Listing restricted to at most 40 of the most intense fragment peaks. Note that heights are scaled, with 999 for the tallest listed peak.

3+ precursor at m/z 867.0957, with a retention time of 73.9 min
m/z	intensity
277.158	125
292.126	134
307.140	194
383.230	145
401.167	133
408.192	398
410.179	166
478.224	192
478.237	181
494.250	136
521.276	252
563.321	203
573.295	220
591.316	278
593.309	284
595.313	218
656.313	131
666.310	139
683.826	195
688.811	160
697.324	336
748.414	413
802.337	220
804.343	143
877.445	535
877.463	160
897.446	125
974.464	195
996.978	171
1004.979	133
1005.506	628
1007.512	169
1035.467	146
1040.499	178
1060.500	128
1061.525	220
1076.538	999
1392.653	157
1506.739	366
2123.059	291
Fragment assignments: 307.140 [y2]; 408.192 [y3]; 521.276 [y4]; 748.414 [y6]; 877.445 [y7]; 1005.506 [y8]; 1076.538 [y9]; 595.313 [y10^2+]; 1506.739 [y13]; 897.446 [y15^2+]; 1004.979 [y18^2+]; 1061.525 [y19^2+]; 478.224 [b4]; 591.316 [b5]; 494.250 [y8-H2O^2+]; 573.295 [b5-H2O]; 974.464 [b9-H2O]; 1392.653 [b13-H2O]; 563.321 [a5]
Call: VSQYLGTGWTSETLAQENLITC(cam)K [confident]
Modified residues: carbamidomethylation on C22
Calculated monoisotopic mass: 2598.2636 Da
Precursor error: +0.7 ppm
Explained intensity: 61%
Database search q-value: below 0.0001
Order not shown by the fragments: V1-Y4, G6-G8, W9-T10, S11-T13, N18-L19, C22-K23

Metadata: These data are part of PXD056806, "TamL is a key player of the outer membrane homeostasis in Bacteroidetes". The sample was prepared from Flavobacterium johnsoniae. Conditions of this sample: medium: CYE medium. The proteins had been digested by trypsin. What were the spectra measured on? timsTOF Pro.